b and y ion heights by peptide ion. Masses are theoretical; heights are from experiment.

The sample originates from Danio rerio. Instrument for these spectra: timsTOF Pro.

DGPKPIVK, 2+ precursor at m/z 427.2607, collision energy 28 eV
246.181: 56% <y(2)>
398.203: 37% <b(4)>
456.318: 75% <y(4)>
495.256: 100% <b(5)>
584.413: 54% <y(5)>
608.340: 40% <b(6)>
681.466: 15% <y(6)>
707.409: 11% <b(7)>

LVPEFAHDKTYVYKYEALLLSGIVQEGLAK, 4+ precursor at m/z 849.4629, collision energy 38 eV
213.160: 13% <b(2)>
323.182: 65% <y(6)²⁺>
372.716: 87% <y(7)²⁺>
388.255: 29% <y(4)>
517.298: 69% <y(5)>
557.827: 47% <y(11)²⁺>
614.369: 54% <y(12)²⁺>
645.357: 53% <y(6)>
744.425: 49% <y(7)>
857.509: 63% <y(8)>
909.446: 13% <b(8)>
914.531: 74% <y(9)>
916.530: 40% <y(17)²⁺>
992.496: 79% <b(16)²⁺>
1001.563: 100% <y(10)>
1028.015: 43% <b(17)²⁺>
1037.542: 37% <b(9)>
1084.557: 49% <b(18)²⁺>
1114.647: 44% <y(11)>
1138.589: 16% <b(10)>
1141.099: 56% <b(19)²⁺>
1326.210: 54% <b(23)²⁺>

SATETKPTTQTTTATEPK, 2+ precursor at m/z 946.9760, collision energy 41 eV
244.166: 16% <y(2)>
373.208: 31% <y(3)>
389.167: 90% <b(4)>
474.256: 66% <y(4)>
490.214: 89% <b(5)>
545.293: 71% <y(5)>
618.309: 45% <b(6)>
646.341: 19% <y(6)>
715.362: 100% <b(7)>
747.388: 52% <y(7)>
816.410: 68% <b(8)>
1045.516: 52% <b(10)>
1077.542: 40% <y(10)>
1275.643: 18% <y(12)>

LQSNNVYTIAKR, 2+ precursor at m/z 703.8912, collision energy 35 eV
242.150: 81% <b(2)>
303.214: 54% <y(2)>
329.182: 80% <b(3)>
374.251: 66% <y(3)>
487.335: 64% <y(4)>
557.268: 100% <b(5)>
588.383: 83% <y(5)>
656.336: 34% <b(6)>
751.446: 37% <y(6)>
819.400: 66% <b(7)>
850.515: 20% <y(7)>
920.447: 36% <b(8)>
964.557: 80% <y(8)>
1033.531: 81% <b(9)>
1078.600: 58% <y(9)>
1165.632: 47% <y(10)>
1232.663: 64% <b(11)>

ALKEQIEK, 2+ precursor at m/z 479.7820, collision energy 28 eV
276.155: 10% <y(2)>
313.223: 16% <b(3)>
389.239: 18% <y(3)>
442.266: 71% <b(4)>
517.298: 44% <y(4)>
570.325: 13% <b(5)>
646.341: 100% <y(5)>
683.409: 29% <b(6)>
774.436: 86% <y(6)>
812.451: 23% <b(7)>
887.520: 20% <y(7)>

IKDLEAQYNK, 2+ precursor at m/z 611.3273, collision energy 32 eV
242.186: 38% <b(2)>
261.156: 21% <y(2)>
357.213: 38% <b(3)>
424.219: 100% <y(3)>
470.297: 26% <b(4)>
552.278: 59% <y(4)>
599.340: 26% <b(5)>
623.315: 52% <y(5)>
670.377: 10% <b(6)>
752.357: 75% <y(6)>
798.436: 11% <b(7)>
865.441: 38% <y(7)>
961.499: 16% <b(8)>
980.468: 100% <y(8)>
1075.542: 5% <b(9)>
1108.563: 38% <y(9)>

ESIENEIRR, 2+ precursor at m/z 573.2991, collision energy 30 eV
217.082: 5% <b(2)>
330.166: 71% <b(3)>
331.220: 19% <y(2)>
444.304: 100% <y(3)>
459.209: 29% <b(4)>
573.251: 23% <b(5)>
687.390: 26% <y(5)>
702.294: 10% <b(6)>
815.378: 5% <b(7)>
816.432: 39% <y(6)>
929.516: 12% <y(7)>
971.479: 47% <b(8)>
1016.548: 31% <y(8)>

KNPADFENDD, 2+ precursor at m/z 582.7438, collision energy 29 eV
243.145: 78% <b(2)>
249.072: 55% <y(2)>
340.198: 44% <b(3)>
363.115: 42% <y(3)>
411.235: 63% <b(4)>
492.157: 10% <y(4)>
526.262: 100% <b(5)>
639.226: 42% <y(5)>
673.330: 71% <b(6)>
802.373: 79% <b(7)>
916.416: 29% <b(8)>
922.342: 13% <y(8)>
1031.443: 8% <b(9)>

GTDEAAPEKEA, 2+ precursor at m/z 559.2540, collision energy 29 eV
219.098: 13% <y(2)>
274.103: 13% <b(3)>
347.193: 36% <y(3)>
403.146: 23% <b(4)>
474.183: 17% <b(5)>
476.235: 5% <y(4)>
545.220: 12% <b(6)>
573.288: 100% <y(5)>
642.273: 2% <b(7)>
644.325: 45% <y(6)>
715.362: 26% <y(7)>
771.316: 10% <b(8)>
844.405: 15% <y(8)>
899.411: 2% <b(9)>
959.432: 24% <y(9)>
1028.453: 9% <b(10)>

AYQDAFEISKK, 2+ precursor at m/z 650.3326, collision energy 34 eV
235.108: 14% <b(2)>
275.208: 17% <y(2)>
362.240: 99% <y(3)>
363.166: 20% <b(3)>
475.324: 52% <y(4)>
478.193: 35% <b(4)>
549.230: 16% <b(5)>
604.366: 55% <y(5)>
696.299: 6% <b(6)>
751.435: 65% <y(6)>
822.472: 47% <y(7)>
825.341: 19% <b(7)>
937.499: 100% <y(8)>
938.425: 10% <b(8)>
1025.457: 3% <b(9)>
1065.557: 43% <y(9)>

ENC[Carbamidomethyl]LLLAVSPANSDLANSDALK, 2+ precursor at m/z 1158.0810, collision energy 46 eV
244.093: 42% <b(2)>
260.197: 50% <y(2)>
331.234: 17% <y(3)>
404.123: 41% <b(3)>
446.261: 18% <y(4)>
517.208: 45% <b(4)>
533.293: 35% <y(5)>
630.292: 100% <b(5)>
647.336: 26% <y(6)>
718.373: 47% <y(7)>
743.376: 28% <b(6)>
814.413: 50% <b(7)>
831.457: 19% <y(8)>
913.481: 45% <b(8)>
946.484: 7% <y(9)>
1000.513: 44% <b(9)>
1033.516: 40% <y(10)>
1168.603: 7% <b(11)>
1218.596: 7% <y(12)>
1315.649: 34% <y(13)>
1402.681: 32% <y(14)>
1501.749: 14% <y(15)>

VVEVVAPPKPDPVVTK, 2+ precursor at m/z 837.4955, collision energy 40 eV
199.144: 4% <b(2)>
248.160: 29% <y(2)>
328.187: 43% <b(3)>
347.229: 30% <y(3)>
427.255: 67% <b(4)>
446.297: 14% <y(4)>
526.324: 32% <b(5)>
543.350: 100% <y(5)>
597.361: 30% <b(6)>
694.413: 9% <b(7)>
755.430: 16% <y(7)>
883.525: 9% <y(8)>
919.561: 19% <b(9)>
980.578: 19% <y(9)>
1077.630: 60% <y(10)>
1131.641: 30% <b(11)>
1148.667: 10% <y(11)>
1247.736: 15% <y(12)>
1327.762: 12% <b(13)>
1426.830: 12% <b(14)>
1475.847: 4% <y(14)>

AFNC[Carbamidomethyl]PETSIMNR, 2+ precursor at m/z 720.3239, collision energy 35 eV
219.113: 41% <b(2)>
289.162: 36% <y(2)>
333.156: 39% <b(3)>
420.202: 37% <y(3)>
493.186: 94% <b(4)>
533.286: 10% <y(4)>
590.239: 23% <b(5)>
620.318: 67% <y(5)>
721.366: 45% <y(6)>
820.329: 8% <b(7)>
850.409: 44% <y(7)>
947.461: 100% <y(8)>
1107.492: 17% <y(9)>
1221.535: 16% <y(10)>